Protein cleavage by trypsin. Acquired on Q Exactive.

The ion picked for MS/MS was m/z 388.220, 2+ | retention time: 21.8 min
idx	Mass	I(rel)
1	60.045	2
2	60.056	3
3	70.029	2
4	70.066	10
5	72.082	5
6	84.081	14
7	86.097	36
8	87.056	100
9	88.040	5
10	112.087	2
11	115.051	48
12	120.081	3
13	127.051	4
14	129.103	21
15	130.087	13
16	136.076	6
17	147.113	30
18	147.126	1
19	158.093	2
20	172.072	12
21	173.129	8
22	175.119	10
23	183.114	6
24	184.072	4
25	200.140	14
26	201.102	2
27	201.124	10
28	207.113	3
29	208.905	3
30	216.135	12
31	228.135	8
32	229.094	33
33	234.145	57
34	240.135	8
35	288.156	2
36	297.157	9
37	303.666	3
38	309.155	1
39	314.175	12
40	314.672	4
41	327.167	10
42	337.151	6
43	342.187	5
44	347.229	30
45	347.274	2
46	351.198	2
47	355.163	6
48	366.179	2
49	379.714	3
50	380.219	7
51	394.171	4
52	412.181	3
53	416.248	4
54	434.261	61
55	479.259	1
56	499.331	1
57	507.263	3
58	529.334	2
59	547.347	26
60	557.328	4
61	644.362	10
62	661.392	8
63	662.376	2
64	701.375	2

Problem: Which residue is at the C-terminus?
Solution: That is lysine (K).

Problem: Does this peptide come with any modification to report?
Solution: No reportable modification.

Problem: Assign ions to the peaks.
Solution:
* 147.113 = y_1 +K
* 234.145 = y_2 +S
* 347.229 = y_3 +L
* 434.261 = y_4 +S
* 547.347 = y_5 +L
* 661.392 = y_6 +N
* 115.051 = b_2 +GG
* 229.094 = b_3 +N
* 129.103 = y_1-H2O
* 130.087 = y_1-NH3
* 216.135 = y_2-H2O
* 416.248 = y_4-H2O
* 529.334 = y_5-H2O
* 644.362 = y_6-NH3
* 351.198 = y_7-NH3++
* 412.181 = b_5-NH3
* 87.056 = a_2
* 201.102 = a_3
* 172.072 = internal-GN
* 173.129 = internal-LS-CO
* 183.114 = internal-LS-H2O
* 200.140 = internal-NL-CO
* 201.124 = internal-LS
* 228.135 = internal-NL
* 288.156 = internal-SLS
* 60.045 = imm. S
* 84.081 = imm. K-NH3
* 86.097 = imm. L/I

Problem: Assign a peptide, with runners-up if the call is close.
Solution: GGNLSLSK (confidence 99%)